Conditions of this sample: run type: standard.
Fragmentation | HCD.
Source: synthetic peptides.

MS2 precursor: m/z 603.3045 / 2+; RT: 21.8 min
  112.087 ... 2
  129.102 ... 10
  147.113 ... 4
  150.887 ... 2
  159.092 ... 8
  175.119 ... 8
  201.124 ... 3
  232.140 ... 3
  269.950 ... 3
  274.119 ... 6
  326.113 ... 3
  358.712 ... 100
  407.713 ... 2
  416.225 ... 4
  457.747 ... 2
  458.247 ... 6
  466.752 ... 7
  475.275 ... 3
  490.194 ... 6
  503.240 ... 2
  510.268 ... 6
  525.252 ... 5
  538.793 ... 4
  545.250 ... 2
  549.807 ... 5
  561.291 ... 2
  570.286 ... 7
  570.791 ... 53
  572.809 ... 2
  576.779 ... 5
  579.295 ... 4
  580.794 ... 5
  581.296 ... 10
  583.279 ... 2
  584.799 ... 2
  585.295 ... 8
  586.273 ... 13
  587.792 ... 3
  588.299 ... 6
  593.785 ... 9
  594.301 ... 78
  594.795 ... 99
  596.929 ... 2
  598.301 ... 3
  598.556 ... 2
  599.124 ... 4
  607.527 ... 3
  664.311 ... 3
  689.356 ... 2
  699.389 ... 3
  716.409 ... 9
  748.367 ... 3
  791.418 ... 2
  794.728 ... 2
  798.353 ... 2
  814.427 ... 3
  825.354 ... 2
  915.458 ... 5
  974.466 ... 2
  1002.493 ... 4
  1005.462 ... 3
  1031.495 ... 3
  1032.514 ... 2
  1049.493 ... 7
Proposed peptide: WSTDLQSRGR (99%)
Modified residues: none; Molecular formula: C50H80N18O17; Matched intensity: 63%; Bond coverage: 7 of 9; Measured neutral mass: 1204.594 Da; Residues whose order the peaks leave open: L5-Q6, S7-R8
Peak identities:
  112.087 ... 2 = imm(R-NH3)
  129.102 ... 10 = n/a
  147.113 ... 4 = n/a
  150.887 ... 2 = n/a
  159.092 ... 8 = imm(W)
  175.119 ... 8 = y1
  201.124 ... 3 = n/a
  232.140 ... 3 = y2
  269.950 ... 3 = n/a
  274.119 ... 6 = b2
  326.113 ... 3 = n/a
  358.712 ... 100 = y6++
  407.713 ... 2 = y7-NH3++
  416.225 ... 4 = y7++
  457.747 ... 2 = y8-H2O++
  458.247 ... 6 = y4-NH3
  466.752 ... 7 = y8++
  475.275 ... 3 = y4
  490.194 ... 6 = b4
  503.240 ... 2 = n/a
  510.268 ... 6 = y9++
  525.252 ... 5 = n/a
  538.793 ... 4 = n/a
  545.250 ... 2 = n/a
  549.807 ... 5 = n/a
  561.291 ... 2 = n/a
  570.286 ... 7 = n/a
  570.791 ... 53 = n/a
  572.809 ... 2 = n/a
  576.779 ... 5 = n/a
  579.295 ... 4 = n/a
  580.794 ... 5 = n/a
  581.296 ... 10 = n/a
  583.279 ... 2 = n/a
  584.799 ... 2 = n/a
  585.295 ... 8 = n/a
  586.273 ... 13 = n/a
  587.792 ... 3 = n/a
  588.299 ... 6 = n/a
  593.785 ... 9 = n/a
  594.301 ... 78 = parent-H2O++
  594.795 ... 99 = parent-NH3++
  596.929 ... 2 = n/a
  598.301 ... 3 = n/a
  598.556 ... 2 = n/a
  599.124 ... 4 = n/a
  607.527 ... 3 = n/a
  664.311 ... 3 = n/a
  689.356 ... 2 = n/a
  699.389 ... 3 = y6-NH3
  716.409 ... 9 = y6
  748.367 ... 3 = n/a
  791.418 ... 2 = n/a
  794.728 ... 2 = n/a
  798.353 ... 2 = n/a
  814.427 ... 3 = y7-NH3
  825.354 ... 2 = n/a
  915.458 ... 5 = y8-NH3
  974.466 ... 2 = b8
  1002.493 ... 4 = y9-NH3
  1005.462 ... 3 = n/a
  1031.495 ... 3 = b9
  1032.514 ... 2 = n/a
  1049.493 ... 7 = n/a